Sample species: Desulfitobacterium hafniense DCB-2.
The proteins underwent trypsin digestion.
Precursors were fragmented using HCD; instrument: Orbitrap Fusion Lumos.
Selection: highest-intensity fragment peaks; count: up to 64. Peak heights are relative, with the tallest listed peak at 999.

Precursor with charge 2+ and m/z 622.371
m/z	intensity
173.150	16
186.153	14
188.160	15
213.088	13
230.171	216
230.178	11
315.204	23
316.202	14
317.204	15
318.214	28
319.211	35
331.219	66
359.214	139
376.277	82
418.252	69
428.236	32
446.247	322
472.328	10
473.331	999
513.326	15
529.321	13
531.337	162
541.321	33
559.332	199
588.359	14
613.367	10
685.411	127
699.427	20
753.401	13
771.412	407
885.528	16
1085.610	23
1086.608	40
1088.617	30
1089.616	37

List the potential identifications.
- [TMT6plex]-ESIPDPK[TMT6plex]: secure

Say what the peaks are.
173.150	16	?
186.153	14	?
188.160	15	?
213.088	13	int PD
230.171	216	tag ion
230.178	11	?
315.204	23	?
316.202	14	?
317.204	15	?
318.214	28	?
319.211	35	?
331.219	66	a1
359.214	139	b1
376.277	82	y1
418.252	69	a2
428.236	32	b2-H2O
446.247	322	b2
472.328	10	?
473.331	999	y2
513.326	15	?
529.321	13	?
531.337	162	a3
541.321	33	b3-H2O
559.332	199	b3
588.359	14	y3
613.367	10	prec-H2O++
685.411	127	y4
699.427	20	?
753.401	13	b5-H2O
771.412	407	b5
885.528	16	y6
1085.610	23	?
1086.608	40	?
1088.617	30	?
1089.616	37	?